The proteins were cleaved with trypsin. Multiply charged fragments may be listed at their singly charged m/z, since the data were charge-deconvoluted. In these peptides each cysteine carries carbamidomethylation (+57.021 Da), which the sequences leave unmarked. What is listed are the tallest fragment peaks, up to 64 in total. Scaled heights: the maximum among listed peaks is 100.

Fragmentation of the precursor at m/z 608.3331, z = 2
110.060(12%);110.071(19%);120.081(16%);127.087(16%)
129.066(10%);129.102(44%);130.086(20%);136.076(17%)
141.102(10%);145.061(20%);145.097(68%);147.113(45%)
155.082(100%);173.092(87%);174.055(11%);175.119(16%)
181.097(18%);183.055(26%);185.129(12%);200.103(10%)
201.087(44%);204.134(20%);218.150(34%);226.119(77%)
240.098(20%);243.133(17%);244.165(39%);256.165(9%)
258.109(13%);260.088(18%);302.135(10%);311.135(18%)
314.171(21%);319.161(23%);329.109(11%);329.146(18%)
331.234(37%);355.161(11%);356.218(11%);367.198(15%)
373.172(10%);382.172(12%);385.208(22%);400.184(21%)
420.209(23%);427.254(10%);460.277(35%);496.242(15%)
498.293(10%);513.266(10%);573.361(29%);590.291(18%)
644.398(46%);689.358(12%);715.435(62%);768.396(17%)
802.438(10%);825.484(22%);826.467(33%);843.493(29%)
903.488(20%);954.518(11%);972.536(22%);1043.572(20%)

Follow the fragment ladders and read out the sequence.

The neutral mass is 1214.652 Da for the 2+ precursor at m/z 608.3331.

y series (read from the C-terminus; start 19.018, water plus a proton):
y1 147.113: +128.095 = K
y2 218.150: +71.037 = A
y3 331.234: +113.084 = L/I
y4 460.277: +129.043 = E
y5 573.361: +113.084 = L/I
y6 644.398: +71.037 = A
y7 715.435: +71.037 = A
y8 843.493: +128.058 = Q
y9 972.536: +129.043 = E
y10 1043.572: +71.036 = A
From the end of the y ladder to the whole peptide (MH+): 172.09 = maybe A + T; order not shown

b series (read from the N-terminus; start 1.007, a proton):
b2 173.092: +172.085 = maybe A + T; order not shown
b4 373.172: +200.080 = maybe A + E; order not shown

That gives (172.085 Da)AEQAALELAK; these steps do not settle the rest. Mass does not tell L from I, so L stands for either.

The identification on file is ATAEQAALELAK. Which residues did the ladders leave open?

172.085 = AT (calculated 172.085)
The whole peptide comes to 1214.651 Da, against 1214.652 measured.

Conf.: high, 99%
Assigned peaks:
y(1)-H2O	129.102
y(1)-NH3	130.086
a(2)	145.097
y(1)	147.113
b(2)-H2O	155.082
b(2)	173.092
int AL	185.129
int QA	200.103
int AE	201.087
y(2)	218.150
b(3)-H2O	226.119
int EQ-H2O	240.098
int LE	243.133
int AAL	256.165
int EQ	258.109
int TAE	302.135
int AEQ-H2O	311.135
int ALE	314.171
int AEQ	329.146
y(3)	331.234
b(4)-H2O	355.161
int LEL	356.218
b(4)	373.172
int AALE	385.208
int AEQA	400.184
int ALEL	427.254
y(4)	460.277
y(5)	573.361
y(6)	644.398
y(7)	715.435
y(8)-H2O	825.484
y(8)-NH3	826.467
y(8)	843.493
y(9)-H2O	954.518
y(9)	972.536
y(10)	1043.572